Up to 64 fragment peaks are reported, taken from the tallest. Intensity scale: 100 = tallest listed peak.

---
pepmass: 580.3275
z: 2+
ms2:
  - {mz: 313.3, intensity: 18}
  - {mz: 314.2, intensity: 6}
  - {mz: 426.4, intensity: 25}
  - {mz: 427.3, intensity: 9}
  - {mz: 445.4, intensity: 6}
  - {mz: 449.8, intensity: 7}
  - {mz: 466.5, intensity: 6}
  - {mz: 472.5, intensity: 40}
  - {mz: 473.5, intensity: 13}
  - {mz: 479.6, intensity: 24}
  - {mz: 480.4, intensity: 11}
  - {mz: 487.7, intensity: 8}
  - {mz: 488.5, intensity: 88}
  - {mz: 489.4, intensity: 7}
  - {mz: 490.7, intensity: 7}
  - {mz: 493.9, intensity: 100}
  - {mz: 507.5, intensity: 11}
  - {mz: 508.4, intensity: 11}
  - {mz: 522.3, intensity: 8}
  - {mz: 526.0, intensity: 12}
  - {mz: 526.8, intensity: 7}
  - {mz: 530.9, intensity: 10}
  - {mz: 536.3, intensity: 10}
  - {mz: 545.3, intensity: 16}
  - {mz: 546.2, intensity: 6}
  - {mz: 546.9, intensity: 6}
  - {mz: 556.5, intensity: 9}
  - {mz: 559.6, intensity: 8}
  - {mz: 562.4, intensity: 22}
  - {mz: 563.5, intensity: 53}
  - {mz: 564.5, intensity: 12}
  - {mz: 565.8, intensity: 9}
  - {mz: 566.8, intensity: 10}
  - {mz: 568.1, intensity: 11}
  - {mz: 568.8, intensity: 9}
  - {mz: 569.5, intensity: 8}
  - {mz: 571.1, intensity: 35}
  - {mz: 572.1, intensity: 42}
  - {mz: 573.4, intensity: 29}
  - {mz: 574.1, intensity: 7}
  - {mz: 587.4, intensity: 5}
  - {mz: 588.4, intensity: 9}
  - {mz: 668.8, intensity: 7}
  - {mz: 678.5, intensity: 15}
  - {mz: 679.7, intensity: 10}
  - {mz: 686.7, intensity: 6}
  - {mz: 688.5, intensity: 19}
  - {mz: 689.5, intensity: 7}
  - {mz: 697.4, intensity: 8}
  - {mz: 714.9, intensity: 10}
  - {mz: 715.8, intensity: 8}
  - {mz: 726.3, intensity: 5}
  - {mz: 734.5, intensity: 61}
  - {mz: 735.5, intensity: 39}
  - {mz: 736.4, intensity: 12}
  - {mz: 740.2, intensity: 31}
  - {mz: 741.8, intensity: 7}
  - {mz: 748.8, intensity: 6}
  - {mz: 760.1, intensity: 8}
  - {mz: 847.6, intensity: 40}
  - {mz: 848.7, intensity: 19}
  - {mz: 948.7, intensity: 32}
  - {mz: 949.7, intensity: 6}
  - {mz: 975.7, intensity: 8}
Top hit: AIQLFDPSLR
Probability correct: 0.99
Chemical formula: C53H86N14O15 | Mass error: +0.6 ppm | Intensity explained: 39% | Bond coverage: 5 of 9
Peak annotations: 488.5 -> y8^2 | 734.5 -> y6 | 472.5 -> y4 | 847.6 -> y7 | 571.1 -> precursor-18^2 | 573.4 -> b5 | 426.4 -> b4 | 848.7 -> y7+i | 688.5 -> b6 | 313.3 -> b3 | 473.5 -> y4+i | 427.3 -> b4+i | 556.5 -> b5-17 | 975.7 -> y8 | 569.5 -> y5-18 | 689.5 -> b6+i | 587.4 -> y5

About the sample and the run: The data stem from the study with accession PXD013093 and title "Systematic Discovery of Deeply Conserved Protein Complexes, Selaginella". Source organism: Selaginella moellendorffii. Conditions of this sample: run type: fraction series; material: green tissue; extract: native protein extract, size exclusion chromatography; fraction: SEC fraction 06. Proteins were cut into peptides with trypsin. For these measurements the instrument was Orbitrap Fusion Lumos. Fragment m/z values are accurate only to about 0.5.